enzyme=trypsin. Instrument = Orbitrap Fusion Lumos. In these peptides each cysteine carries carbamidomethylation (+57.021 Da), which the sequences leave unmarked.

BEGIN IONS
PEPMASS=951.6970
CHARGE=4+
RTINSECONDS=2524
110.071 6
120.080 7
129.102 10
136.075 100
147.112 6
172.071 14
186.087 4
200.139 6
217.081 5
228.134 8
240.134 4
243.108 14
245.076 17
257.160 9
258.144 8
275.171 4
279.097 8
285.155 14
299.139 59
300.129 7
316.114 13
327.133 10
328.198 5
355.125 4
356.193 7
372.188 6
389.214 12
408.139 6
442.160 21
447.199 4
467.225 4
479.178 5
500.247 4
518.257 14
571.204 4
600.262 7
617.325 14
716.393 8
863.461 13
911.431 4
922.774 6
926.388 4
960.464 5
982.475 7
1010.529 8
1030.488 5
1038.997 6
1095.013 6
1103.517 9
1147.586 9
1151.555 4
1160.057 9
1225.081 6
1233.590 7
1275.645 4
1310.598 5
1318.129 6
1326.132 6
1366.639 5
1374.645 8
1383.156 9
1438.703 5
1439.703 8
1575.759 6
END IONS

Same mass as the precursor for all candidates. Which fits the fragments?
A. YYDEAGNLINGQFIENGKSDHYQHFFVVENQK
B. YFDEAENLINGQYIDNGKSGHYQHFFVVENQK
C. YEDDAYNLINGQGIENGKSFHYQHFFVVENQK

Option: A; peptide: YYDEAGNLINGQFIENGKSDHYQHFFVVENQK. Count the b and y ions that match: 23 for A, 12 for B and 13 for C.

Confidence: near certain, 99%
Annotated peaks: 147.11 y1 | 275.17 y2 | 389.21 y3 | 518.26 y4 | 617.33 y5 | 716.39 y6 | 863.46 y7 | 1010.53 y8 | 1147.59 y9 | 1275.65 y10 | 1438.70 y11 | 1575.76 y12 | 1039.00 y17++ | 1103.52 y18++ | 1160.06 y19++ | 1233.59 y20++ | 1326.13 y22++ | 1383.16 y23++ | 1439.70 y24++ | 327.13 b2 | 442.16 b3 | 571.20 b4 | 926.39 b8 | 129.10 y1-H2O | 257.16 y2-H2O | 258.14 y2-NH3 | 372.19 y3-NH3 | 500.25 y4-H2O | 1030.49 y17-NH3++ | 1095.01 y18-NH3++ | 1151.56 y19-NH3++ | 1225.08 y20-NH3++ | 1374.65 y23-NH3++ | 299.14 a2 | 172.07 GN internal | 186.09 GQ internal | 200.14 NL-CO internal | 217.08 DE-CO internal | 228.13 NL internal | 243.11 NQ internal | 245.08 DE internal | 279.10 YD internal | 285.16 GNL internal | 300.13 NGQ internal | 316.11 DEA internal | 356.19 AGNL internal | 408.14 YDE internal | 447.20 NGQF internal | 479.18 YDEA internal | 110.07 imm H | 120.08 imm F | 136.08 imm Y